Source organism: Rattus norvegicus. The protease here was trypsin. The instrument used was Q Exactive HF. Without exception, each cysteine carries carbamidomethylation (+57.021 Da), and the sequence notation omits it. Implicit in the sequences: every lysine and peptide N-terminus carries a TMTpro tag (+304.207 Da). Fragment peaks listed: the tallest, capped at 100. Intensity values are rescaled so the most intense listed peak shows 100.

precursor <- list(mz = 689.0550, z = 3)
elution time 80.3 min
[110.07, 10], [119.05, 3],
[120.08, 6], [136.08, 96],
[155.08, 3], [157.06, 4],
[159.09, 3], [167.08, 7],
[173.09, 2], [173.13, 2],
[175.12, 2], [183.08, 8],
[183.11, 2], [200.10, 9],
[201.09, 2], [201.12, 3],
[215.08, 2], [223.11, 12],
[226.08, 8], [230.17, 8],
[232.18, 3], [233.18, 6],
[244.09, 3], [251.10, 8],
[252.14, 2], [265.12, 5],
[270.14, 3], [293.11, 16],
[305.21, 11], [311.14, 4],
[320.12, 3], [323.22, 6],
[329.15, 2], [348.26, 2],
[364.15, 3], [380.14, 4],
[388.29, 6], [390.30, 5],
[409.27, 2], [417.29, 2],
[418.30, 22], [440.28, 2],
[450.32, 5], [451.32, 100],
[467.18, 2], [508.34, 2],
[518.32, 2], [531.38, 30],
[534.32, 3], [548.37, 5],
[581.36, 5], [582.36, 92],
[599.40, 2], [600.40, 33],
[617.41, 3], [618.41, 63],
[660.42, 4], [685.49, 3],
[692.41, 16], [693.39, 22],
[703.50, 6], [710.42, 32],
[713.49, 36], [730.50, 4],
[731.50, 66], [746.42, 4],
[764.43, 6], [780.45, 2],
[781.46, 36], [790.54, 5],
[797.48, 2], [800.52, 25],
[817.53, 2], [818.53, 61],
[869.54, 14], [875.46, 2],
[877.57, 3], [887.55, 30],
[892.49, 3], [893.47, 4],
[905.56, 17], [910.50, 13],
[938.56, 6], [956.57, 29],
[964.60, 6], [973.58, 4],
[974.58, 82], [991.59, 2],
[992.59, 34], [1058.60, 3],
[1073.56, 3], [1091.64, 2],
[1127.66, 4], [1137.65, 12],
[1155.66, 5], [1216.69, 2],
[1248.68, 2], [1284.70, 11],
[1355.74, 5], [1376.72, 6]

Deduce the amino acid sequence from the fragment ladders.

The precursor m/z of 689.0550 at charge 3+ translates to a neutral mass of 2064.143 Da.

The y series goes from the C-terminus, and its starting value is water plus a proton (19.018):
y1 451.32: +432.30 = K(+304.21)
y2 582.36: +131.04 = M
y3 710.42: +128.06 = Q
y4 781.46: +71.04 = A
y5 910.50: +129.04 = E
y6 1073.56: +163.06 = Y
Mass difference, last y ion to MH+: 991.59 = a gap, not read here

With a proton (1.007) as the starting point, the b ladder from the N-terminus reads:
b1 418.30: +417.29 = L/I with the terminal +304.21
b2 531.38: +113.08 = L/I
b3 618.41: +87.03 = S
b4 731.50: +113.09 = L/I
b5 818.53: +87.03 = S
b6 905.56: +87.03 = S
b7 992.59: +87.03 = S
b8 1155.66: +163.07 = Y
b9 1284.70: +129.04 = E
b10 1355.74: +71.04 = A
End of the b ladder to MH+ - H2O: 691.40 = a gap, not read here

The matched peptide is LLSLSSSYEAQMK, calculated mass 2064.142 Da. Caveat: nothing in these steps tells L from I.

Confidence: 99%
Marked peaks: {"136.08": "imm. Y", "173.09": "EA-CO internal", "173.13": "LS-CO internal", "183.08": "EA-H2O internal", "183.11": "LS-H2O internal", "200.10": "AQ internal", "201.09": "EA internal", "201.12": "LS internal", "223.11": "SY-CO internal", "251.10": "SY internal", "265.12": "YE-CO internal", "293.11": "YE internal", "305.21": "cleaved tag", "311.14": "EAQ-H2O internal", "329.15": "EAQ internal", "364.15": "YEA internal", "380.14": "SYE internal", "390.30": "a1", "418.30": "b1", "451.32": "y1", "467.18": "SSYE internal", "531.38": "b2", "582.36": "y2", "600.40": "b3-H2O", "618.41": "b3", "692.41": "y3-H2O", "693.39": "y3-NH3", "703.50": "a4", "710.42": "y3", "713.49": "b4-H2O", "731.50": "b4", "764.43": "y4-NH3", "781.46": "y4", "790.54": "a5", "800.52": "b5-H2O", "818.53": "b5", "877.57": "a6", "887.55": "b6-H2O", "892.49": "y5-H2O", "893.47": "y5-NH3", "905.56": "b6", "910.50": "y5", "964.60": "a7", "974.58": "b7-H2O", "992.59": "b7", "1073.56": "y6", "1127.66": "a8", "1137.65": "b8-H2O", "1155.66": "b8", "1284.70": "b9", "1355.74": "b10"}